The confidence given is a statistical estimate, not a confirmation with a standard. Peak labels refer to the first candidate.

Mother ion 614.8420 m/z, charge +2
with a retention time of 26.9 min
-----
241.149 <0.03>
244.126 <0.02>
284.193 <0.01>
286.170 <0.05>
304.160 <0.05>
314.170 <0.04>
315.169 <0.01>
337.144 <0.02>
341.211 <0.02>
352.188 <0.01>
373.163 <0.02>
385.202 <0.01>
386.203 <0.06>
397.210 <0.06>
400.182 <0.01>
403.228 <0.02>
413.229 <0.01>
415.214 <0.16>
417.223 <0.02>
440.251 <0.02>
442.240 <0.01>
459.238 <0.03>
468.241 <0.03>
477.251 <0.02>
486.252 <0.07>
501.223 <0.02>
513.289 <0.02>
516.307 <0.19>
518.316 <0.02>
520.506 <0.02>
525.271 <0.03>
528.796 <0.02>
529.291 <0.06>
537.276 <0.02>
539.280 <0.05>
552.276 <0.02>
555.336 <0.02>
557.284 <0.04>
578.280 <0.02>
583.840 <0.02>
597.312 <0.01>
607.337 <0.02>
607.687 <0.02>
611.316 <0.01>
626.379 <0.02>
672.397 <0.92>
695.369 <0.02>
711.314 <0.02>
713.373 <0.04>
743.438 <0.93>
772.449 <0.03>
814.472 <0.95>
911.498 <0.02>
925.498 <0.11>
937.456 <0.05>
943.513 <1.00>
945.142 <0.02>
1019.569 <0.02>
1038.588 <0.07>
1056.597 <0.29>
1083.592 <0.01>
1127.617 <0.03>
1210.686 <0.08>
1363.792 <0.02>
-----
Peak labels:
y2 +ER: 304.160
y3 +V: 403.228
y4 +I: 516.307
y6 +GV: 672.397
y7 +A: 743.438
y8 +A: 814.472
y9 +E: 943.513
y10 +L: 1056.597
y10^2: 528.796
y11 +A: 1127.617
b3 +TAL: 286.170
b4 +E: 415.214
b5 +A: 486.252
b6 +A: 557.284
b8 +GV: 713.373
y3-NH3: 386.203
y9-H2O: 925.498
y10-H2O: 1038.588
b4-H2O: 397.210
b5-H2O: 468.241
b6-H2O: 539.280
b8-H2O: 695.369
a6: 529.291
internal ALE: 314.170
internal ALEA: 385.202
Ranked matches:
- TALEAAGVIVER - 99%
Mods: none | Share of listed intensity explained: 86% | Cleavages seen: 9 of 11 | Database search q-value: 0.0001 | Taxon: Periconia digitata | Observed mass: 1227.669 Da | Order taken from the database: G7-V8, E11-R12

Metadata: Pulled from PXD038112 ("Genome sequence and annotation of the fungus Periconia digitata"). The biological source of the sample is Periconia digitata. Conditions of this sample: strain: Y3 (CNCM I-4278); material: mycelium. Proteolysis was carried out with trypsin. The peptides were measured on timsTOF Pro.